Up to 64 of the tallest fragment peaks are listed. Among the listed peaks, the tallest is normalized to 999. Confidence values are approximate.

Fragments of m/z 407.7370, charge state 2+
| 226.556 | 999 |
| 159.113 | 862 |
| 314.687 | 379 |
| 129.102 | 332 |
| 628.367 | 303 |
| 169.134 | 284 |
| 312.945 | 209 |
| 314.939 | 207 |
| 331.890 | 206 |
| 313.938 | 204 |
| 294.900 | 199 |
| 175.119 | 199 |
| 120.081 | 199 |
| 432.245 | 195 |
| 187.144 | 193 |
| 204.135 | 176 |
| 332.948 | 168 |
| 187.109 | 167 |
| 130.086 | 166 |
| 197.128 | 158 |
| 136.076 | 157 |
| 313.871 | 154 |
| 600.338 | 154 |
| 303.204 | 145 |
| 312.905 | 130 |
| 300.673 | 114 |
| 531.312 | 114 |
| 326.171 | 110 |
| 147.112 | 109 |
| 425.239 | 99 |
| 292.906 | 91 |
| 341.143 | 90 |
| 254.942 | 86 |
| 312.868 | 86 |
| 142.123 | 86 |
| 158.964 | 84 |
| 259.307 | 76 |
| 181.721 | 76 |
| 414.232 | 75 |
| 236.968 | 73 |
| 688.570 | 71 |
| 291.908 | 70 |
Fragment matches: 129.102 is y1-18, 130.086 is y1-17, 147.112 is y1, 159.113 is a2, 187.109 is b2, 204.135 is y2, 303.204 is y3, 314.687 is y6(2+), 326.171 is internal PVE, 414.232 is y4-18, 425.239 is internal VPVE, 432.245 is y4, 531.312 is y5, 628.367 is y6
Sequences that fit:
1. SVPVEVGK	very high, 99%
PTMs: none
Formula: C36H63N9O12
Calculated mass: 813.4596 Da
Bonds covered: 6 of 7
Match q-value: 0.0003
Protein match: Isoleucine--tRNA ligase, cytoplasmic (FOMPIDRAFT_38640, S8DYD4)
Position in protein: 1045-1052
Precursor neutral mass: 813.459 Da
Order not shown by the fragments: S1-V2

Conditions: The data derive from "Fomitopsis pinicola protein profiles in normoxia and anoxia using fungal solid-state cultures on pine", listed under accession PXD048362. Source species: Fomitopsis pinicola. Protease used: trypsin. Instrument used: Orbitrap Exploris 480.